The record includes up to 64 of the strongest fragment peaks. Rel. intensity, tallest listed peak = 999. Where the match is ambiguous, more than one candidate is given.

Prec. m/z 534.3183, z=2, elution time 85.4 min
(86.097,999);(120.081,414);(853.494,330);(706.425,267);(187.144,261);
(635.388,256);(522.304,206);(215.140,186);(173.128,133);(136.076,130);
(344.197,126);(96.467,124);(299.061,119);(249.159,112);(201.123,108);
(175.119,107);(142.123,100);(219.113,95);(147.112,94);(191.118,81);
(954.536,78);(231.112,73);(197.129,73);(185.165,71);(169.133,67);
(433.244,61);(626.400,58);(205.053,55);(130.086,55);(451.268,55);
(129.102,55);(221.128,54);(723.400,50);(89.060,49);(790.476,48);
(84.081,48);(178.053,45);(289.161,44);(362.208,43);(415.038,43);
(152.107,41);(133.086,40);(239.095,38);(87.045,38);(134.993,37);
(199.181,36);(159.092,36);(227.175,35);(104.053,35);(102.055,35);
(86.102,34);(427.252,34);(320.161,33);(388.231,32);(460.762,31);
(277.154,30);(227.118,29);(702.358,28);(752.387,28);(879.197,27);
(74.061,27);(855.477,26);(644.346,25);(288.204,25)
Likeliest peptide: LTFAIAYLR (0.99)
Mods: none
Calculated monoisotopic mass: 1066.6175 Da
Measured neutral mass: 1066.622 Da
Order not shown by the fragments: none
Fragment ions: imm. T (74.061), imm. L/I (86.097), imm. F (120.081), imm. Y (136.076), y1 (175.119), a2 (187.144), int(FA-CO) (191.118), b2-H2O (197.129), b2 (215.140), int(FA) (219.113), int(YL-CO) (249.159), int(YL) (277.154), y2 (288.204), int(TFA) (320.161), b3-H2O (344.197), b3 (362.208), y7^2+ (427.252), b4 (433.244), y3 (451.268), y4 (522.304), y5 (635.388), y6 (706.425), y7 (853.494), y8 (954.536)

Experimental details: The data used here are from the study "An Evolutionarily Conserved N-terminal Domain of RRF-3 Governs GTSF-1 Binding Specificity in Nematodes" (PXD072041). Species in the dataset: Caenorhabditis briggsae and Pristionchus pacificus. Sample details: material: whole animals (gravid adults); genotype: wild type; treatment: IgG control (rabbit IgG); time: adult; extract: immunoprecipitation. Protein digestion was performed with trypsin. Instrument: Q Exactive Plus, HCD.